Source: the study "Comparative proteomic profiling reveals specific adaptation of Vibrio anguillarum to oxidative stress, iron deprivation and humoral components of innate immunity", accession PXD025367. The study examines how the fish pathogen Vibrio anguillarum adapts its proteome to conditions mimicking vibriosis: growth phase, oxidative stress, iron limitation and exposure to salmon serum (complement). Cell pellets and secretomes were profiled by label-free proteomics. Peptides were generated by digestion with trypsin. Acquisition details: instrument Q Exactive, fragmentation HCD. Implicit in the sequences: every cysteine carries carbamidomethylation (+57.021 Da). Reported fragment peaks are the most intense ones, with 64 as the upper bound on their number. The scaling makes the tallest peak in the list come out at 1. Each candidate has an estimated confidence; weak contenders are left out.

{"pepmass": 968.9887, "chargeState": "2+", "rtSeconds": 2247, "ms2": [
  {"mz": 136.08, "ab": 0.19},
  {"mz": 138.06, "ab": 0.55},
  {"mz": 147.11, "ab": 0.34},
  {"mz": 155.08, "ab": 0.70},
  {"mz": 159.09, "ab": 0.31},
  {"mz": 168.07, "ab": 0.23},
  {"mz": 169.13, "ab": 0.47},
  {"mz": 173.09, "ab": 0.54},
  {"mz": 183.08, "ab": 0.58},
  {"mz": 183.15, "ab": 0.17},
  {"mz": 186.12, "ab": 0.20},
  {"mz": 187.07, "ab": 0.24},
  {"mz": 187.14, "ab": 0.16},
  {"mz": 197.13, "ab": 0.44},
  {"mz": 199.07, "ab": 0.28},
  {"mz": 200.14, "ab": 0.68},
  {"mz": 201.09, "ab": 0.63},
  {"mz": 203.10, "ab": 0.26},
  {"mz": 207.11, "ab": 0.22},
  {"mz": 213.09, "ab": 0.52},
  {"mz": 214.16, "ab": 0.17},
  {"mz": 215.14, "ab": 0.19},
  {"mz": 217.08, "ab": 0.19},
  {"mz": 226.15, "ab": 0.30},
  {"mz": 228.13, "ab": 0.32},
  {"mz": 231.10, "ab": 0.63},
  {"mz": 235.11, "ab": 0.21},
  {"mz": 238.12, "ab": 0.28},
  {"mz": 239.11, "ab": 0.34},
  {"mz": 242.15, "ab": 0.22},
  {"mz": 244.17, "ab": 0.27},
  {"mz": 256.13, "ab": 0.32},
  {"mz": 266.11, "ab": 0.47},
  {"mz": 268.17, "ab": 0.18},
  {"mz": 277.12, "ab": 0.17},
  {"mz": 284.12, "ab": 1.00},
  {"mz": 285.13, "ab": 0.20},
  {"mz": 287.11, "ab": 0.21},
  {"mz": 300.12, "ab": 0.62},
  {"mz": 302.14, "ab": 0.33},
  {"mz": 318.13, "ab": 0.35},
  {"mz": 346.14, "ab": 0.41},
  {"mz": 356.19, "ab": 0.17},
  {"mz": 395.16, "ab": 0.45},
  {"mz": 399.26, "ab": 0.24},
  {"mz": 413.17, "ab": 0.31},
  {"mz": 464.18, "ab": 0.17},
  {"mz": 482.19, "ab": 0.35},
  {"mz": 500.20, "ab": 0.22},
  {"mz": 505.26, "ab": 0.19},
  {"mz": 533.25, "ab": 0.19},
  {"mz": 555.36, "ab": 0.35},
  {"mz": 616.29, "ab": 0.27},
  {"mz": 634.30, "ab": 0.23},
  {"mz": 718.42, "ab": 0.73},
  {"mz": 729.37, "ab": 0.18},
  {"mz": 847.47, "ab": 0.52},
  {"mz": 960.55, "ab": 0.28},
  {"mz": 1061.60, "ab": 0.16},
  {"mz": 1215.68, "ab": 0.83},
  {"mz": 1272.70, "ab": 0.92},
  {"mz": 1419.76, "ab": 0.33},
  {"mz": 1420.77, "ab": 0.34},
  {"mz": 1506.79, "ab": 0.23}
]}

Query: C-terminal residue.
Leucine or isoleucine (L/I).

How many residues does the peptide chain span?
The peptide is 18 residues long.

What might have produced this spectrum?
EATESFGPGTIEYRPVAI (high, 99%)

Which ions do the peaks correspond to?
136.08  Y immonium
173.09  a2
183.08  b2-H2O
201.09  b2
238.12  int(PGT-H2O)
256.13  int(PGT)
268.17  int(PVA)
284.12  b3-H2O
300.12  int(TES-H2O)
302.14  b3
318.13  int(TES)
399.26  y4
413.17  b4-H2O
500.20  b5-H2O
555.36  y5
718.42  y6
847.47  y7
960.55  y8
1061.60  y9
1215.68  y11
1272.70  y12
1419.76  y13
1420.77  y13 M+1
1506.79  y14

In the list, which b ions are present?
b2 and b3.

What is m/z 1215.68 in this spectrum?
Peak m/z 1215.68 -> y11: the last 11 residues (PGTIEYRPVAI), charge 1+.